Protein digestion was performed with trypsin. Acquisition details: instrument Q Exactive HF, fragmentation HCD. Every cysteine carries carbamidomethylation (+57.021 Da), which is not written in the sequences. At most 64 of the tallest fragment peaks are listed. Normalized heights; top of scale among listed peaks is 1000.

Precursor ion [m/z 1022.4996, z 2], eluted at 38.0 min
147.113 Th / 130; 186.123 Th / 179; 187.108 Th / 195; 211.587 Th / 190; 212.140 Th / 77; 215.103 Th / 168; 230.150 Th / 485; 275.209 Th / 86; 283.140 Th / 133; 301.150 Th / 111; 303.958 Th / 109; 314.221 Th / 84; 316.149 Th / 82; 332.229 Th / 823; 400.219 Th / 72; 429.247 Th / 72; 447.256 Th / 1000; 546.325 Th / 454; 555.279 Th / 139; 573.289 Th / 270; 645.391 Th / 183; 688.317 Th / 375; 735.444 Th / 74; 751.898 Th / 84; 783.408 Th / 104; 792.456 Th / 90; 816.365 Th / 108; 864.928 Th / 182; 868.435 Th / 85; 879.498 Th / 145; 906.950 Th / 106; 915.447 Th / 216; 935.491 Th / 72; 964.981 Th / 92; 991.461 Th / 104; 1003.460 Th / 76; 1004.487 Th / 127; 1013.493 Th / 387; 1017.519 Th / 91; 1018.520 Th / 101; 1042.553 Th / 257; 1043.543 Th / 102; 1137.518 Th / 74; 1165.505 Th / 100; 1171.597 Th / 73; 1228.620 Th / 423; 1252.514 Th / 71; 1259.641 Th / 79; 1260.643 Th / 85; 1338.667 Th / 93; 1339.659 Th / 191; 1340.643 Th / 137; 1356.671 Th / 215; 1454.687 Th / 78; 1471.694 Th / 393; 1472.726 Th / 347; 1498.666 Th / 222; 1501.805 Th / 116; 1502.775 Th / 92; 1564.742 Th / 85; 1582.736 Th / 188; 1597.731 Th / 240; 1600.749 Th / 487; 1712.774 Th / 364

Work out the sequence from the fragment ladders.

Precursor at m/z 1022.4996 and 2+, hence neutral mass 2042.985 Da.

The y ions, taken from the C-terminus, build up from water plus a proton (19.018):
y1 147.113: +128.095 = K
y2 275.209: +128.096 = K
y3 332.229: +57.020 = G
y4 447.256: +115.027 = D
y5 546.325: +99.069 = V
y6 645.391: +99.066 = V
y7 792.456: +147.065 = F
y8 879.498: +87.042 = S
y9 1042.553: +163.055 = Y
y10 1171.597: +129.044 = E
y11 1228.620: +57.023 = G
y12 1356.671: +128.051 = Q
y13 1471.694: +115.023 = D
y14 1600.749: +129.055 = E
Intact peptide (MH+) less the final y ion: 443.24 = a gap, not read here

Here is the b series, read from the N-terminus and starting from a proton (1.007):
b2 215.103: +214.096 = a gap (could be D + V, in either order)
b3 316.149: +101.046 = T
b5 573.289: +257.140 = a gap (could be E + K, or R + T, in either order)
b6 688.317: +115.028 = D
b7 816.365: +128.048 = Q
b? 1165.505: +349.140 = a gap (could be W + Y, in either order)
b? 1498.666: +333.161 = a gap (could be F + W, in either order)
b? 1597.731: +99.065 = V
b? 1712.774: +115.043 = D
What remains between the final b ion and the whole peptide (MH+, less water)? 313.21 = a gap, not read here

From b 316.149, y 1600.749 and the neutral mass: 128.10 = K

What the steps support is [gap 214.096]TKEDQGEYSFVVDGKK; they leave the rest open.

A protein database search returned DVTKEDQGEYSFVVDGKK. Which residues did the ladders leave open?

The gap of 214.096 is DV, calculated 214.095.
Calculated mass 2042.980 Da; observed 2042.985 Da.

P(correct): 0.99
Annotation:
447.256 → y4
332.229 → y3
1600.749 → y14
230.150 → internal TK
546.325 → y5
1228.620 → y11
1471.694 → y13
1013.493 → p-H2O++
688.317 → b6
1712.774 → b15
573.289 → b5
1042.553 → y9
1597.731 → b14
1498.666 → b13
915.447 → y16++
1356.671 → y12
187.108 → a2
1339.659 → y12-NH3
1582.736 → y14-H2O
645.391 → y6
864.928 → y15++
186.123 → internal GK
215.103 → b2
879.498 → y8
555.279 → b5-H2O
147.113 → y1
301.150 → internal DGK
816.365 → b7
906.950 → y16-NH3++
1165.505 → b10
1338.667 → y12-H2O
964.981 → y17++
792.456 → y7
275.209 → y2
314.221 → y3-H2O
316.149 → b3
1454.687 → y13-NH3
212.140 → internal TK-H2O
1171.597 → y10
400.219 → internal VDGK
429.247 → y4-H2O
1252.514 → b11